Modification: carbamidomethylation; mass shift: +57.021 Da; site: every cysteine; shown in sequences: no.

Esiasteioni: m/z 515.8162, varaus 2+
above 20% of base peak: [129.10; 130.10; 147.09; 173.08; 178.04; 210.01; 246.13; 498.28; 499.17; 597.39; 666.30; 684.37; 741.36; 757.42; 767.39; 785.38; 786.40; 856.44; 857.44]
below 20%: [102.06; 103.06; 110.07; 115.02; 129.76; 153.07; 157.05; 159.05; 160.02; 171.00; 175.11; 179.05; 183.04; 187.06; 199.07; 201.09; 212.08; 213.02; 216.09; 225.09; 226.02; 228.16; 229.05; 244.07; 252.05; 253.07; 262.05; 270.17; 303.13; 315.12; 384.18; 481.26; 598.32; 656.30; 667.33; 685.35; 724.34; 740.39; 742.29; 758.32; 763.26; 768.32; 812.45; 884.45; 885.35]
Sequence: RIIDVSTVK - 99%
PTMs: none | Elemental formula: C45H83N13O14 | Theoretical neutral mass: 1029.6182 Da | Precursor neutral mass: 1029.618 Da | Cleavage: one end was not made by the enzyme | Order taken from the database: R1-I2, I3-D4
Fragment matches: y(1) (147.09) | y(2) (246.13) | b(2) (270.17) | b(4) (498.28) | b(5) (597.39) | b(6) (684.37) | b(7) (785.38) | b(8) (884.45) | y(2)-H2O (228.16) | b(4)-NH3 (481.26) | b(7)-H2O (767.39) | a(1) (129.10) | a(6) (656.30) | b(4) isotope (499.17) | b(5) isotope (598.32) | b(6) isotope (685.35) | b(7)-H2O isotope (768.32) | b(7) isotope (786.40) | b(8) isotope (885.35)

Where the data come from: The peptides result from digestion with trypsin. The technique used to fragment the peptides was HCD. Expect fragment mass errors of up to 0.5 m/z.